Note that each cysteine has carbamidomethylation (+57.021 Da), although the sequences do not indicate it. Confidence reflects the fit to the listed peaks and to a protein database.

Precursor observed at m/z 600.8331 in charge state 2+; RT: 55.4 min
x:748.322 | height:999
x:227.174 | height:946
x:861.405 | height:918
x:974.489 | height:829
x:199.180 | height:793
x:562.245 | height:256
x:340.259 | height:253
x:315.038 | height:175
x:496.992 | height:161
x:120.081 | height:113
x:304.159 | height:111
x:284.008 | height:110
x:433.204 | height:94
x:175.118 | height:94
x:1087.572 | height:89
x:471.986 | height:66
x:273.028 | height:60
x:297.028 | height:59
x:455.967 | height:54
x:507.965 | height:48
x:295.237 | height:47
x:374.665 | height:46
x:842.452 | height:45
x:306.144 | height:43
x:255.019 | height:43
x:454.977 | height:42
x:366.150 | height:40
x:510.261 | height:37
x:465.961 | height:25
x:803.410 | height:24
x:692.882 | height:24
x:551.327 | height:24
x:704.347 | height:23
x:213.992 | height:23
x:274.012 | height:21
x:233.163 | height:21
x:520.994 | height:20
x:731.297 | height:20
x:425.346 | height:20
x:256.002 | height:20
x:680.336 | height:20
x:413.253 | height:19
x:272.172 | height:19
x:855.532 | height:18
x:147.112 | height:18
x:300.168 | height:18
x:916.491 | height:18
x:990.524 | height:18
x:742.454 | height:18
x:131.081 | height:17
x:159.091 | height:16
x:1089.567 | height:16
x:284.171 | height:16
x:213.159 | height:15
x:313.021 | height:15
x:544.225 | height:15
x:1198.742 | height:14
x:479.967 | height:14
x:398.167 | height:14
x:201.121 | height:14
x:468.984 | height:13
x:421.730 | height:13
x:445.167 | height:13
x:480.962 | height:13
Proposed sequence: LLILWEEER - very strong
Calculated monoisotopic mass: 1199.6550 Da
Precursor error: -2.8 ppm
Intensity explained: 77%
From protein: Probable tRNA (uracil-O(2)-)-methyltransferase (TRMT44, Q8IYL2)
Species: Homo sapiens
Residues whose order the peaks leave open: none
Fragment annotation: 748.322 [y5], 227.174 [b2], 861.405 [y6], 974.489 [y7], 199.180 [a2], 562.245 [y4], 340.259 [b3], 304.159 [y2], 433.204 [y3], 175.118 [y1], 1087.572 [y8], 374.665 [y5^2], 366.150 [y5-NH3^2], 731.297 [y5-NH3], 413.253 [internal ILW], 272.172 [internal LW-CO], 300.168 [internal LW], 159.091 [immonium W], 445.167 [internal WEE]

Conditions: Biological source: Homo sapiens. Frag. method: HCD.